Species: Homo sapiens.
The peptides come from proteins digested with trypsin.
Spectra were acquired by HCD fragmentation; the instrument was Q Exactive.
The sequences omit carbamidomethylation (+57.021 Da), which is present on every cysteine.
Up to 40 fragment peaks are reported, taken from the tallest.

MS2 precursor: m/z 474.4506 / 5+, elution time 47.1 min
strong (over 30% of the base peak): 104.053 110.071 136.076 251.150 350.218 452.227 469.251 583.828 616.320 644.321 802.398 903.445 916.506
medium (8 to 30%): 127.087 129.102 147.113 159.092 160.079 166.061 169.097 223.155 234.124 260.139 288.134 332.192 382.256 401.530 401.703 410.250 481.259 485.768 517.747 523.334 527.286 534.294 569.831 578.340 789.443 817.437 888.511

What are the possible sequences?
LHVMYIGRPVPAMTWFHGQK
Probability: 99%
Competing matches: none close

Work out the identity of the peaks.
104.05  immonium M
110.07  immonium H
129.10  y1-H2O
136.08  immonium Y
147.11  y1
159.09  immonium W
169.10  int. PA
223.16  a2
251.15  b2
260.14  int. TW-CO
288.13  int. TW
332.19  y3
350.22  b3
401.53  y10+++
401.70  y6++
410.25  int. GRPV
452.23  y7++
469.25  y4
481.26  b4
485.77  b8++
517.75  y8++
534.29  b9++
583.83  b10++
616.32  y5
644.32  b5
802.40  y6
903.45  y7

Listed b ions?
b2, b3, b4, b5, b8, b9 and b10.

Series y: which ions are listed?
y1, y3, y4, y5, y6, y7, y8 and y10.

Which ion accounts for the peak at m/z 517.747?
The peak at m/z 517.747 is assigned to y8++, which represents the last 8 residues (MTWFHGQK), charge 2+.

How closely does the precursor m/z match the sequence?
With a calculated m/z of 474.4499, the error comes to +1.4 ppm.